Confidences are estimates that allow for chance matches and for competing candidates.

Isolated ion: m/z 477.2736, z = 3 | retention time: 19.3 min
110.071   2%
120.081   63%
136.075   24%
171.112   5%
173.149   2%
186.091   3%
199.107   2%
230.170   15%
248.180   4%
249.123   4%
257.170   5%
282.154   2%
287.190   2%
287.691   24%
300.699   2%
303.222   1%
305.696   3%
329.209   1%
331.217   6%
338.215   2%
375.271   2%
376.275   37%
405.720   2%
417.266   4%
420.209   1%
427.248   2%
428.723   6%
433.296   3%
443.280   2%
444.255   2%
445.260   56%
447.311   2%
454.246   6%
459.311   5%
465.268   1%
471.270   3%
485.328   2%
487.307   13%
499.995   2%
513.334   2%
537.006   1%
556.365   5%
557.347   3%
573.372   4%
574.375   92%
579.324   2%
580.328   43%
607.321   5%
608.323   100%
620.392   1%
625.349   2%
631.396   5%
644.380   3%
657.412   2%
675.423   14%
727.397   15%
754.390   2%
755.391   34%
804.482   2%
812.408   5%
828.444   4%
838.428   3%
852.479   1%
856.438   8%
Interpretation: (+229.16)-TNYFTPTK(+229.16) [confident, 99%]
Modifications: a TMT 6/10/11-plex tag on the N-terminus and a TMT 6/10/11-plex tag on K8; Formula: C61[13C]8H106N12[15N]2O18; Cleavages seen: 6 of 7; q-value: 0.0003; Protein's organism: Chaetomium thermophilum; Measured neutral mass: 1428.799 Da
Labelled peaks: 376.275 = y1, 574.375 = y3, 287.691 = y3++, 675.423 = y4, 338.215 = y4++, 331.217 = b1, 445.260 = b2, 608.323 = b3, 755.391 = b4, 856.438 = b5, 459.311 = y2-H2O, 556.365 = y3-H2O, 557.347 = y3-NH3, 657.412 = y4-H2O, 329.209 = y4-H2O++, 804.482 = y5-H2O, 427.248 = b2-H2O, 838.428 = b5-H2O, 303.222 = a1, 417.266 = a2, 580.328 = a3, 727.397 = a4, 828.444 = a5, 471.270 = parent-H2O+++, 171.112 = internal TP-CO, 199.107 = internal TP, 249.123 = internal FT, 120.081 = immonium F, 136.075 = immonium Y, 230.170 = intact tag

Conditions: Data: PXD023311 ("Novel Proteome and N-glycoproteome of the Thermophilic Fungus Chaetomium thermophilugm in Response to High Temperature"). The sample is from Thermochaetoides thermophila. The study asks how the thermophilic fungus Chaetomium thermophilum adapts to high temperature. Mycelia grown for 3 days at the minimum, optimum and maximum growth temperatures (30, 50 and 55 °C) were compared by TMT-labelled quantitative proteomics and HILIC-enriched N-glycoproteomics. Experimental condition: strain: CGMCC 3.17990; material: mycelium; medium: CCM medium; time: 3 days growth; temperature: 30, 50 and 55 °C mixed in one TMT set; fraction: 4. Digested with trypsin. Run on Q Exactive Plus, fragmented with HCD.